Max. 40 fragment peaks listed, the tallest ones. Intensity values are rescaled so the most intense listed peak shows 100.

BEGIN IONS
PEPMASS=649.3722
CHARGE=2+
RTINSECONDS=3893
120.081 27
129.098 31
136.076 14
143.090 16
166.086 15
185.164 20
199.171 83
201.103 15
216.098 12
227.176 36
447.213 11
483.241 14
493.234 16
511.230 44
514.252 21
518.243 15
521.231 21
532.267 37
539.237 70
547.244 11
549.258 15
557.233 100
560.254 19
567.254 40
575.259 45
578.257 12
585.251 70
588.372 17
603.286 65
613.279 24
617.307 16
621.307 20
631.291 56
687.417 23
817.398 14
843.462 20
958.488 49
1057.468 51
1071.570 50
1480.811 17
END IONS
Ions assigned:
- 1071.570: y9
- 958.488: y8
- 227.176: b2
- 120.081: imm. F
- 843.462: y7
- 136.076: imm. Y
Proposed peptides:
1. LLIDSYFSIVK - 0.90
Modifications: none; Molecular formula: C63H100N12O17; Cleavages seen: 3 of 10; Precursor neutral mass: 1296.730 Da

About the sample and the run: Digestion was done with trypsin.